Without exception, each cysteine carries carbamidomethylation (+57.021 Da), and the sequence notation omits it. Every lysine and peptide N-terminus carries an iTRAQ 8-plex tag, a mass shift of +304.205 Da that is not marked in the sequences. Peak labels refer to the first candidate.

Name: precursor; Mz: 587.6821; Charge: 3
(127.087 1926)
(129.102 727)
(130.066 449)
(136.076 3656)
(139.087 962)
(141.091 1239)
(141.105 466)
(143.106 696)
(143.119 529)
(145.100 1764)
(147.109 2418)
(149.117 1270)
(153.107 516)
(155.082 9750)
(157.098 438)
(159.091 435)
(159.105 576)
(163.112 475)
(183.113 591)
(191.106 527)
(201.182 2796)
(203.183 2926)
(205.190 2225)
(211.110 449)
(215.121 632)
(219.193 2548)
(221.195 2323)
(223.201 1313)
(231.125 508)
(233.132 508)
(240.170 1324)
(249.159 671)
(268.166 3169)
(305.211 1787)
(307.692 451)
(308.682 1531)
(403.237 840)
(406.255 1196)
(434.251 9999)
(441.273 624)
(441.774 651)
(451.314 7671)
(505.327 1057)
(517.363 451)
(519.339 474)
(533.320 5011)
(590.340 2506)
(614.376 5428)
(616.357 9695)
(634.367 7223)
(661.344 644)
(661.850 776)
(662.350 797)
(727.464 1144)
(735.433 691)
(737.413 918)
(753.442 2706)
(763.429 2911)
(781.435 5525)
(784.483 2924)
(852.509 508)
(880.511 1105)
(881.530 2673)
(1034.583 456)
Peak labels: internal-PG-CO at 127.087 | immonium Y at 136.076 | internal-PG at 155.082 | internal-PGL at 268.166 | whole tag at 305.211 | y2(2+) at 307.692 | a1 at 406.255 | b1 at 434.251 | y5(2+) at 441.273 | y5(2+) iso1 at 441.774 | y1 at 451.314 | a2 at 505.327 | b2 at 533.320 | y2 at 614.376 | b3-H2O at 616.357 | b3 at 634.367 | y3 at 727.464 | a4 at 753.442 | b4-H2O at 763.429 | b4 at 781.435 | y4 at 784.483 | a5 at 852.509 | b5 at 880.511 | y5 at 881.530 | b7 at 1034.583
Hits:
1. EVTFVPGLYK	0.99
Molecular formula: C70[13C]14H133N17[15N]2O21
Theoretical neutral mass: 1760.0334 Da
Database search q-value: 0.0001
Neutral mass: 1760.024 Da
Order taken from the database: none

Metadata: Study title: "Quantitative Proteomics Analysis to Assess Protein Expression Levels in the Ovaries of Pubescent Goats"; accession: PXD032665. Sampled organism(s): Capra hircus. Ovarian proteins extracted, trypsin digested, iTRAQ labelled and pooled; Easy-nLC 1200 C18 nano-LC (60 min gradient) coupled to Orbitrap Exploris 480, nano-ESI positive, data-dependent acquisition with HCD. The sample: strain: Anhui white goat; material: ovary; itraq mix: prepubertal and pubertal ovaries. The digesting enzyme was trypsin.